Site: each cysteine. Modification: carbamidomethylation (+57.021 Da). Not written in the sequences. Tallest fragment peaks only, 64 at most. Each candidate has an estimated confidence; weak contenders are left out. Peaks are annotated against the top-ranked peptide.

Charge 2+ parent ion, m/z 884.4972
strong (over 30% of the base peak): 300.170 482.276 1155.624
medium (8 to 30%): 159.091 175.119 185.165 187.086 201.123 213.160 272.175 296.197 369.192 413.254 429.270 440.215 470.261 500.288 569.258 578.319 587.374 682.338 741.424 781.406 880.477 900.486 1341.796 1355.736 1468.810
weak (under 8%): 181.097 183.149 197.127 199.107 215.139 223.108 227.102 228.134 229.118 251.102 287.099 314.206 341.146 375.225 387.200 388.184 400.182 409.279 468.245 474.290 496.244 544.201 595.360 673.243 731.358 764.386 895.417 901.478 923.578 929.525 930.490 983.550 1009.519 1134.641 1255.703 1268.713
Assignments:
159.091  immonium W
185.165  int(LV-CO)
199.107  int(PE-CO)
201.123  int(IS)
213.160  int(LV)
227.102  int(PE)
229.118  int(VE)
272.175  a2
296.197  int(ISI-H2O)
300.170  b2
314.206  int(ISI)
341.146  int(PEN)
369.192  int(WIS-H2O)
375.225  y3
387.200  int(WIS)
413.254  b3
440.215  int(PENV)
474.290  y4
482.276  b4-H2O
500.288  b4
569.258  int(PENVE)
578.319  y10++
587.374  y5
595.360  b5-H2O
682.338  int(PENVEL)
929.525  y8
1155.624  y10
1268.713  y11
1355.736  y12
1468.810  y13
Ranking:
  LWISIPENVELVVEK (99%)
Modified residues: none
Chemical formula: C83H134N18O24
Error: -1.1 ppm
Bond coverage: 8 of 14
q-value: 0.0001
From protein: Uncharacterized protein aq_2164 (aq_2164, O67915)
Location: 148-162
Species: Aquifex aeolicus
Neutral mass: 1766.980 Da

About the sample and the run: Species: Aquifex aeolicus. Sample conditions: strain: VF5; material: cells; medium: SME mineral medium with thiosulfate under H2/CO2; time: late exponential phase; extract: total protein extract (5% SDS), S-Trap digestion. Enzyme: trypsin. Tandem mass spectra were obtained on Q Exactive by means of HCD fragmentation.